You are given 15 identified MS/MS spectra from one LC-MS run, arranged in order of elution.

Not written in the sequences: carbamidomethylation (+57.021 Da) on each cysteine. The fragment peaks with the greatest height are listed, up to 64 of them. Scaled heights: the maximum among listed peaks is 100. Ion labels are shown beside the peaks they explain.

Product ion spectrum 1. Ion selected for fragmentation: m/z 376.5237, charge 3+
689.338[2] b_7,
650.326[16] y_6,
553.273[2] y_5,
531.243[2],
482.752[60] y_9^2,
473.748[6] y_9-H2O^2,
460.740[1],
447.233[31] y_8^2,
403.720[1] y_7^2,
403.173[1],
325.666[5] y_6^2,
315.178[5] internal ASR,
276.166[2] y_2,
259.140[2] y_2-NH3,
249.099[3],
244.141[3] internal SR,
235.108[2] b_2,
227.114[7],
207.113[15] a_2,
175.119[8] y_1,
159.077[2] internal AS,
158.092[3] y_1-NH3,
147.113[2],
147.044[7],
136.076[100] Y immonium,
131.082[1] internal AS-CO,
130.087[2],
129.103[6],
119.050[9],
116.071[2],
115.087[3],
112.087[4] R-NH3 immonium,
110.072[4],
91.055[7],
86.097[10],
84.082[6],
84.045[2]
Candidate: YASRPGGYTR (99%)
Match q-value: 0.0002
Protein: Large ribosomal subunit protein bL17 (rplQ, Q1D747)
Residues: 87-96

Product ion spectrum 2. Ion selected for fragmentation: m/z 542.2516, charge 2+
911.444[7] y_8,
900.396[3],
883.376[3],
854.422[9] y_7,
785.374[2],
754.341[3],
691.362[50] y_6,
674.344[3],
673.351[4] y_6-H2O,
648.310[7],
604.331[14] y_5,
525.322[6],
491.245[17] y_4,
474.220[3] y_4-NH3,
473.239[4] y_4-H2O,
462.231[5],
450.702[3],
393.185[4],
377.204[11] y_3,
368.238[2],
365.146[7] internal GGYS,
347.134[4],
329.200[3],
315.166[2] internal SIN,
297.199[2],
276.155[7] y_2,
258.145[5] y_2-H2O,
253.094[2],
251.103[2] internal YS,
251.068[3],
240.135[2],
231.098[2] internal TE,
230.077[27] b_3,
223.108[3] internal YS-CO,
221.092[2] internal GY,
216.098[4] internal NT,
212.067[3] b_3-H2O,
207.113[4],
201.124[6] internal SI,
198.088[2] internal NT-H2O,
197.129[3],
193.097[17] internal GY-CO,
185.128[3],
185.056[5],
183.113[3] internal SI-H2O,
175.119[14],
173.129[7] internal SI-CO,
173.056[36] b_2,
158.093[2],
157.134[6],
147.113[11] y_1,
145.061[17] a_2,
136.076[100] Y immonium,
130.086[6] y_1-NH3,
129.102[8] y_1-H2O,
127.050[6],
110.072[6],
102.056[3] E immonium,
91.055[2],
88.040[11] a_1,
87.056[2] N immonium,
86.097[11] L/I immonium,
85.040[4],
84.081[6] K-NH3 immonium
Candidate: DGGYSINTEK (99%)
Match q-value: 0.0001
Protein: Biopolymer transport protein, ExbD/TolR family (MXAN_1446, Q1DCC0)
Residues: 77-86

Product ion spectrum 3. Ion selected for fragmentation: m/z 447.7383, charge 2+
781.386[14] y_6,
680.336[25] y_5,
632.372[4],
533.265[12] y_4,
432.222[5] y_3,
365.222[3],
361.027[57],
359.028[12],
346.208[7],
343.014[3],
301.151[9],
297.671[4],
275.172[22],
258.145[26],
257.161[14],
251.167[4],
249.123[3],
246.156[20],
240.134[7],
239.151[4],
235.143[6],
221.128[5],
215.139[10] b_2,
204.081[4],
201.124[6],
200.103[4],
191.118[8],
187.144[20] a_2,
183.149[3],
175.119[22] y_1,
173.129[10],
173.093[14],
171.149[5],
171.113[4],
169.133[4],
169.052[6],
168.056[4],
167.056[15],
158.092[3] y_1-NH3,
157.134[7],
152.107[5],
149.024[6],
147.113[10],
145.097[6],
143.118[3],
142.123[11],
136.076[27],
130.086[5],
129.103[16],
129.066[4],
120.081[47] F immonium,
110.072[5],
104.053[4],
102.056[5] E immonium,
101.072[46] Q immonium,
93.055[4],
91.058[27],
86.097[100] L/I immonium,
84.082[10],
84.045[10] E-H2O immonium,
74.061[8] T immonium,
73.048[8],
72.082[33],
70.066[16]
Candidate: LTFTQER (99%)
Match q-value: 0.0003
Protein: Aminopeptidase (MXAN_1197, Q1DD17)
Residues: 503-509

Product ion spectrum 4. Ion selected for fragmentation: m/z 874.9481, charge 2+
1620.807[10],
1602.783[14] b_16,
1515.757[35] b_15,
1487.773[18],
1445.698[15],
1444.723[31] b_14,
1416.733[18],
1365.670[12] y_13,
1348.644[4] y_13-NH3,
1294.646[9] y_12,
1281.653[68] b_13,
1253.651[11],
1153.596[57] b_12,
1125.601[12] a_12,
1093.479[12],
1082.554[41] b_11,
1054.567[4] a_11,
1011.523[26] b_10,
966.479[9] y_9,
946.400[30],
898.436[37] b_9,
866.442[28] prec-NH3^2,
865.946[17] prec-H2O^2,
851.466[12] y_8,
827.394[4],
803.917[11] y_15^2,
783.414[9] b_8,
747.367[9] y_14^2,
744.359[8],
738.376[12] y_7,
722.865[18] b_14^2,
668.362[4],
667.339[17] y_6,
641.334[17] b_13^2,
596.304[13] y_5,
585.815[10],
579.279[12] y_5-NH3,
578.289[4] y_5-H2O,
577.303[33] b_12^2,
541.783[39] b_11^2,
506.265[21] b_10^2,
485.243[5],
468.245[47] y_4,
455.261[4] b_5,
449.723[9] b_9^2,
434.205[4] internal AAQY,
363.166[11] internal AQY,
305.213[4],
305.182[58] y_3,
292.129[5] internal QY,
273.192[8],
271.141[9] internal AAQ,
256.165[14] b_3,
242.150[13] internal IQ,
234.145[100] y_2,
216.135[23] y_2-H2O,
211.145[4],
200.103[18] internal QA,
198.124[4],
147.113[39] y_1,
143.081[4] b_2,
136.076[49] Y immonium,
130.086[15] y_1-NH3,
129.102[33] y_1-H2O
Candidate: AAIQAGRDDLAAQYASK (99%)
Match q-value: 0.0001
Protein: PspA/IM30 family protein (MXAN_5703, Q1D0I2)
Residues: 75-91

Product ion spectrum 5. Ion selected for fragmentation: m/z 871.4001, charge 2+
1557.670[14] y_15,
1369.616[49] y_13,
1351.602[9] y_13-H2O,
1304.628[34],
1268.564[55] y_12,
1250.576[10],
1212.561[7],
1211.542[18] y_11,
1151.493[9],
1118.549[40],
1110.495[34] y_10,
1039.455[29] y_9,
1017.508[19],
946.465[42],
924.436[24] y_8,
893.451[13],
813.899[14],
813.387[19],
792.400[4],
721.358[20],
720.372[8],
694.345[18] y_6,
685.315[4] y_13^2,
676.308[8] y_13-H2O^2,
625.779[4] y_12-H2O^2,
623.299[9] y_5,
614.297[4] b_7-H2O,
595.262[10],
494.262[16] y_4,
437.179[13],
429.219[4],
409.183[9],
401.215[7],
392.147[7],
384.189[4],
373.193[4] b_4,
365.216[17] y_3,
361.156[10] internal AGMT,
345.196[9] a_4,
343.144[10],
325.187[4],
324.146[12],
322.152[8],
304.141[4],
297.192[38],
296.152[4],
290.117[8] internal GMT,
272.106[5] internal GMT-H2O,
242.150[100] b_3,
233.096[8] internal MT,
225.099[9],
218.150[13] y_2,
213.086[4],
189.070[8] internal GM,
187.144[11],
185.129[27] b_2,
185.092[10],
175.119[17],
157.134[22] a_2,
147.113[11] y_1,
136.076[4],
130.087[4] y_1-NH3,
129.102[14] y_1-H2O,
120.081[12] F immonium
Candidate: LAGMTGTADTEAEEFAK (99%)
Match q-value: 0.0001
Protein: Protein translocase subunit SecA (secA, Q1D1H8)
Residues: 369-385

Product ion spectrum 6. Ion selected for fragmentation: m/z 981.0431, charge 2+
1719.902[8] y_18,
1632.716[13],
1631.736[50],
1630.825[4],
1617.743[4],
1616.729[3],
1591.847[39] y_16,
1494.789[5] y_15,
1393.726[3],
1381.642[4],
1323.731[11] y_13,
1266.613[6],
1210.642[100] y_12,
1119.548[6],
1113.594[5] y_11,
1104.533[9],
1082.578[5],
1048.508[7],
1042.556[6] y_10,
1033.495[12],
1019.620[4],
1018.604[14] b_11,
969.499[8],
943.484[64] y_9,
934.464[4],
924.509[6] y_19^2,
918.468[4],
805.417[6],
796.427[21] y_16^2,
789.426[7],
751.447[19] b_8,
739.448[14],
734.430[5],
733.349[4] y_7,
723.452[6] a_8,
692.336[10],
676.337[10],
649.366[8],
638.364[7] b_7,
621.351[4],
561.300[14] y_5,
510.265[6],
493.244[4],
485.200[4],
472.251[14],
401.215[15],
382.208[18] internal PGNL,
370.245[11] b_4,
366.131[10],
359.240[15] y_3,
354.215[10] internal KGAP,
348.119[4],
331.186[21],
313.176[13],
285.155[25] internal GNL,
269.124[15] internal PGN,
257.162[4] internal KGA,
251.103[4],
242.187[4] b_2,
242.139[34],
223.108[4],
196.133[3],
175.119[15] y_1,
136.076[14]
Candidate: LKGAPGNLPAVPLGDSDALR (99%)
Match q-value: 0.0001
Protein: Protease DO family protein (MXAN_0934, Q1DDS8)
Residues: 182-201

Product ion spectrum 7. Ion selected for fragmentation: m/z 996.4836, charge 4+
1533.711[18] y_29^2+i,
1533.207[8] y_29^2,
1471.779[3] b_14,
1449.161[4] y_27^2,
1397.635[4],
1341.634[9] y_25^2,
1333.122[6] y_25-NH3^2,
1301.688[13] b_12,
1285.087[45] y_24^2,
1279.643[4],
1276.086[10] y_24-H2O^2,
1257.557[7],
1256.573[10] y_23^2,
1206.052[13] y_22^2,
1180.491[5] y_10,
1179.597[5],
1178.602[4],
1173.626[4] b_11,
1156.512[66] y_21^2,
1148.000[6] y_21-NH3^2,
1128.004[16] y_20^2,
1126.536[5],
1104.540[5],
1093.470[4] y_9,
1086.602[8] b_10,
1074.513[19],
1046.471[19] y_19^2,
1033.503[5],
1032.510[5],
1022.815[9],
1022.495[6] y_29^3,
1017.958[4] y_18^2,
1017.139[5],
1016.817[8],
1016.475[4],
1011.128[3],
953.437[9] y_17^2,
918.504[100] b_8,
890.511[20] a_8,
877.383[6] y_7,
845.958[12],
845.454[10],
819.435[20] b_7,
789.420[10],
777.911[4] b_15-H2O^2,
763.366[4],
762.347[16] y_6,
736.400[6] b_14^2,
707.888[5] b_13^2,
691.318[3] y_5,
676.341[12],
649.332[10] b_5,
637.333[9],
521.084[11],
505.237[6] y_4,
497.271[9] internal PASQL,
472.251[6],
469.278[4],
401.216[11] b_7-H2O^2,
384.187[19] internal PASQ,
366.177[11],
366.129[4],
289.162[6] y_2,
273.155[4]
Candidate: RYLTDLGVPASQLGTVGYGETRPVNSASSEDAWSENR (99%)
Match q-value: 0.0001
Protein: OmpA family protein (MXAN_5152, Q1D218)
Residues: 207-243

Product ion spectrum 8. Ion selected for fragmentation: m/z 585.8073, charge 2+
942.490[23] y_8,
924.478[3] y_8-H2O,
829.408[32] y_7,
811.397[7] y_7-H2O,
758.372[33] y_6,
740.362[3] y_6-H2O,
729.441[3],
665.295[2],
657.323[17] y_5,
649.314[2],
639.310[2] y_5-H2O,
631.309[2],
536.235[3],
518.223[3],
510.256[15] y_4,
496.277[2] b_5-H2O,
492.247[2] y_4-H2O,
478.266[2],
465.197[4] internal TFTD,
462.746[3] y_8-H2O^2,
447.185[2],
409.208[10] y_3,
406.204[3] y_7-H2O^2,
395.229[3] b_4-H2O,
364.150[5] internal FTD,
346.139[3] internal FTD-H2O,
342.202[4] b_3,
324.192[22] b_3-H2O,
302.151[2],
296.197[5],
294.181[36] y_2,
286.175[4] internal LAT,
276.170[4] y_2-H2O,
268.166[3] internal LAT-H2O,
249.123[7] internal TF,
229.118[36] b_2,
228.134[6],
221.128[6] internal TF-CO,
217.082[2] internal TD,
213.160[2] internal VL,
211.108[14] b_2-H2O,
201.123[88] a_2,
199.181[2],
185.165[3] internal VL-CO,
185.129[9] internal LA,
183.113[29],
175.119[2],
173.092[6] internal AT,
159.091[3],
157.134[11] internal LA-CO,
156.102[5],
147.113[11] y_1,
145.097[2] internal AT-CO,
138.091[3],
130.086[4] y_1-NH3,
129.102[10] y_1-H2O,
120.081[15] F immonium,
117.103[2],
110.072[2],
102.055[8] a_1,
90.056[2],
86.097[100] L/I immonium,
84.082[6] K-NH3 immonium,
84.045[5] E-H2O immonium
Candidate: EVLATFTDFK (99%)
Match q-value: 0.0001
Protein: Protein translocase subunit SecD (secD, Q1D3B6)
Residues: 131-140

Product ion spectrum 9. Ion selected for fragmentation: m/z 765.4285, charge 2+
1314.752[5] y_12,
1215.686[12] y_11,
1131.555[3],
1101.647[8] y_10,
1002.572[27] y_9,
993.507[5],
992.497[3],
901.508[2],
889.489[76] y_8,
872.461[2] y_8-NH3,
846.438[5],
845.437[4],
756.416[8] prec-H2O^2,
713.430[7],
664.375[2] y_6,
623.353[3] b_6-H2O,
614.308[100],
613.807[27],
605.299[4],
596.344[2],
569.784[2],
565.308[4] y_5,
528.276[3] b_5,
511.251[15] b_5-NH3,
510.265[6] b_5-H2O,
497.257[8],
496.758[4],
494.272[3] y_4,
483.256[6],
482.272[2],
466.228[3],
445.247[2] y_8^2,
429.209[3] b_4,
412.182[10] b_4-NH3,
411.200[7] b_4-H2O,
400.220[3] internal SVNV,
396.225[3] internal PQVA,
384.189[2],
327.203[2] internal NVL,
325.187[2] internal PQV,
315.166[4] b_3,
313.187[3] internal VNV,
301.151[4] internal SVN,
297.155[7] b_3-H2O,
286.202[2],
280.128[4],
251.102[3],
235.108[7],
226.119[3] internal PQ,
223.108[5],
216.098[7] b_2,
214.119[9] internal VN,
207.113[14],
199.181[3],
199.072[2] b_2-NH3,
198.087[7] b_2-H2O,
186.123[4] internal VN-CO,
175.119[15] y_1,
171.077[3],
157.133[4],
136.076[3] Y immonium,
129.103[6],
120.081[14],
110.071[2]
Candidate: QSVNVLPQVAGYVR (99%)
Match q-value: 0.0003
Protein: Efflux transporter, HAE1 family, MFP subunit (MXAN_5031, Q1D2D7)
Residues: 52-65

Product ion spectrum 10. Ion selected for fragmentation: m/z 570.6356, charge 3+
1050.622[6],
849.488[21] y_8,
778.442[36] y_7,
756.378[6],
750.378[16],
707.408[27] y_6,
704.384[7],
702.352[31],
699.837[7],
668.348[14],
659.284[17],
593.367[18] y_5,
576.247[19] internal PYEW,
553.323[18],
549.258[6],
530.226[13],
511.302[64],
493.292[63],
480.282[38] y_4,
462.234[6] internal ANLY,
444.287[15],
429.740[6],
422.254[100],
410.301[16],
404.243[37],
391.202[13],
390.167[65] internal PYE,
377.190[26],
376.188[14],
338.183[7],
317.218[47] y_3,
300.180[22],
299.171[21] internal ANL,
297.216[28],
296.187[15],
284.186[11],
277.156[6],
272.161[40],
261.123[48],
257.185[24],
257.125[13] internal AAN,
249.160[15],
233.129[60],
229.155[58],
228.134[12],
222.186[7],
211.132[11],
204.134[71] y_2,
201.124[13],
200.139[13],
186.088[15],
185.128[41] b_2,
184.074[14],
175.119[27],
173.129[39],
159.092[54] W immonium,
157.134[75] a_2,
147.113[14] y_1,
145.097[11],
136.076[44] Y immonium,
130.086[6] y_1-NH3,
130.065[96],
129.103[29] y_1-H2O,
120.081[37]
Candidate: LAPYEWTAANLYIGK (99%)
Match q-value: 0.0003
Protein: Treponemal membrane protein B-like protein (MXAN_5193, Q1D1X7)
Residues: 44-58

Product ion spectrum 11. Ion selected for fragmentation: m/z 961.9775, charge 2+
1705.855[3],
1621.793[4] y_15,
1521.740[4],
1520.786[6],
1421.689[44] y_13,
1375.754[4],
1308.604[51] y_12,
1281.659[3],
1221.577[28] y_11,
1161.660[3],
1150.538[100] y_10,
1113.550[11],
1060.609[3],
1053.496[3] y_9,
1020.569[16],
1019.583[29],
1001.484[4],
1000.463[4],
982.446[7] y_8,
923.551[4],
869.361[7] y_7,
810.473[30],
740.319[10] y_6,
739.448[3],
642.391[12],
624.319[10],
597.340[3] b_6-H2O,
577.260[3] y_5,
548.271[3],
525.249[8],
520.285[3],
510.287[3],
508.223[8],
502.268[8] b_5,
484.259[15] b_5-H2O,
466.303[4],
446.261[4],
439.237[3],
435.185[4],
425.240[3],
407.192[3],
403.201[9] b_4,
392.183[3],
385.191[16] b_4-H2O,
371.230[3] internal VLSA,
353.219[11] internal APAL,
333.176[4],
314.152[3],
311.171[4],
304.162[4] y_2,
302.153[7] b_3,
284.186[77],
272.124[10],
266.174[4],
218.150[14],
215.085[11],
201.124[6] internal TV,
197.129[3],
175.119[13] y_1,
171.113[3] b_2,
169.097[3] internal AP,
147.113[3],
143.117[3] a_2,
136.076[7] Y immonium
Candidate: GLMTVLSAPALEYGSEER (99%)
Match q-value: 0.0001
Protein: WD domain G-beta repeat protein (MXAN_0752, Q1DEA5)
Residues: 174-191

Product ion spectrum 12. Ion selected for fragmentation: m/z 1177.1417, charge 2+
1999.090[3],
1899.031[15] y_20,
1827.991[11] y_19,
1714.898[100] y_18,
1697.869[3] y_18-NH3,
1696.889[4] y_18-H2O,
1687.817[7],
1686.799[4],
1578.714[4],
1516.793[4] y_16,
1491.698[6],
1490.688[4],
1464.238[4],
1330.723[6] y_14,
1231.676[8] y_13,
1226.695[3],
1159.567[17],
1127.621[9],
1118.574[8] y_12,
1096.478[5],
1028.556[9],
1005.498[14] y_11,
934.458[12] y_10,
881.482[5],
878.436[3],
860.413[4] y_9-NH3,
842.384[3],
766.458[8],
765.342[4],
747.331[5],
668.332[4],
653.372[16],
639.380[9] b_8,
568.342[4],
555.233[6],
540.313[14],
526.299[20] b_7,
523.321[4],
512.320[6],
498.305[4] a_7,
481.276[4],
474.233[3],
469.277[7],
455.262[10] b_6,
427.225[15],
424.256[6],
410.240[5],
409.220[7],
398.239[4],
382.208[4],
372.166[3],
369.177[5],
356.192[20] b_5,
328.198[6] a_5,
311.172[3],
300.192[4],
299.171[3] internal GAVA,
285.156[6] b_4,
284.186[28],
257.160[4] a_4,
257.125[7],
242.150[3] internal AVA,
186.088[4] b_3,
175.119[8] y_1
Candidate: GGAVAVALPTGEVLLAGGTAATTAER (99%)
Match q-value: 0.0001
Protein: Kelch motif/HYR domain protein (MXAN_6245, Q1CYZ9)
Residues: 914-939

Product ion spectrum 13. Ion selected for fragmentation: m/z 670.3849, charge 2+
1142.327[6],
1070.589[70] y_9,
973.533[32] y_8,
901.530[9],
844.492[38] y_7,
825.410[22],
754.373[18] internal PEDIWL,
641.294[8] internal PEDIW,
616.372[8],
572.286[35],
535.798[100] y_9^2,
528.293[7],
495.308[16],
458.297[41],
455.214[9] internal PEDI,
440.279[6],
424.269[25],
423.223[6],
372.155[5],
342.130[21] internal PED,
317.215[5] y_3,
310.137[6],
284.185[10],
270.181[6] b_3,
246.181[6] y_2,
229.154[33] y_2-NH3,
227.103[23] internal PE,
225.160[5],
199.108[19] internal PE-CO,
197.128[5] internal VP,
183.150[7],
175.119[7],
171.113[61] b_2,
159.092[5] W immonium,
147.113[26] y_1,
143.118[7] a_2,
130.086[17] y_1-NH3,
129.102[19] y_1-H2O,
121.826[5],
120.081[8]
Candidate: IGVPEDIWLAVK (99%)
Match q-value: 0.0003
Protein: Oxidoreductase, short chain dehydrogenase/reductase family (MXAN_0211, Q1DFT0)
Residues: 216-227

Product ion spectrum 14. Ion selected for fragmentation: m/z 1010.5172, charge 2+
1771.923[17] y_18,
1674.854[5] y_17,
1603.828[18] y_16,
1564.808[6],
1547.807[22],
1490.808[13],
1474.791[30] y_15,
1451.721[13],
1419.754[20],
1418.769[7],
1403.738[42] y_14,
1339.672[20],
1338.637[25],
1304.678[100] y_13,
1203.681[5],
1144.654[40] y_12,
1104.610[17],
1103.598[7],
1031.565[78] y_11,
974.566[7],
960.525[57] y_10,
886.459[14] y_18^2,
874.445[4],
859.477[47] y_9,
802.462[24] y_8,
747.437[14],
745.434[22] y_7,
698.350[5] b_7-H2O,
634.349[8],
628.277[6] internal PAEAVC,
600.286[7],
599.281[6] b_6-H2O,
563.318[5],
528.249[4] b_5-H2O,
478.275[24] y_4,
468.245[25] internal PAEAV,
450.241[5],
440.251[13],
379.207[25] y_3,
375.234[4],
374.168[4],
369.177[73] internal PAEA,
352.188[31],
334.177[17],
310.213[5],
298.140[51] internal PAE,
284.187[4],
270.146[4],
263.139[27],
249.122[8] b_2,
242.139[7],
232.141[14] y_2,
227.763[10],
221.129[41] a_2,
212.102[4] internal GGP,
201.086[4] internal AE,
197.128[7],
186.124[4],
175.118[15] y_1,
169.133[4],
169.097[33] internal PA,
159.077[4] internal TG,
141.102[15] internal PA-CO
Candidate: TFPAEAVCLATGGPGIVFGR (99%)
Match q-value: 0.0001
Protein: succinate dehydrogenase (sdhA, Q1D6J1)
Residues: 188-207

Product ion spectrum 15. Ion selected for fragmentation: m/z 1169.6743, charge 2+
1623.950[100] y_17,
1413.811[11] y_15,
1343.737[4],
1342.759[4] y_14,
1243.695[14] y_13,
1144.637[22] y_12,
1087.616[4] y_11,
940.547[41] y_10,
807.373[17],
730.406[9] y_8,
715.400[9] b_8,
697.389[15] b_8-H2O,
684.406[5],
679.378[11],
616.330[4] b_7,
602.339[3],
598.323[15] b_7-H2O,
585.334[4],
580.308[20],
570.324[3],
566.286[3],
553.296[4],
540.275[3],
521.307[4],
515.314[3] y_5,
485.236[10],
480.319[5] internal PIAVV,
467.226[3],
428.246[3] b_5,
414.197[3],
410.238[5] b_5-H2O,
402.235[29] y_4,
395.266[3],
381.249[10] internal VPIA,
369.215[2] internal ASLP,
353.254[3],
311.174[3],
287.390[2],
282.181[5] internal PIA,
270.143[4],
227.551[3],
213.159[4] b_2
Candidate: VLAGSSTVPIAVVGFPLGASLPSAK (99%)
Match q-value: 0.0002
Protein: Deoxyribose-phosphate aldolase (deoC, Q1D0G6)
Residues: 56-80

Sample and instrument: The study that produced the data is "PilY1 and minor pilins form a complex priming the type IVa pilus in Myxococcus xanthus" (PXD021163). Sample origin: Myxococcus xanthus DK 1622. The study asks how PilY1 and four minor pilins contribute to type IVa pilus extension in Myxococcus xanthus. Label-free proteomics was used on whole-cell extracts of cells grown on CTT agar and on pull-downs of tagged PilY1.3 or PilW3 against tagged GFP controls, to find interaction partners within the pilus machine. Recorded for this sample: strain: DK1622 derivative. The protease here was trypsin. The data come from Q Exactive.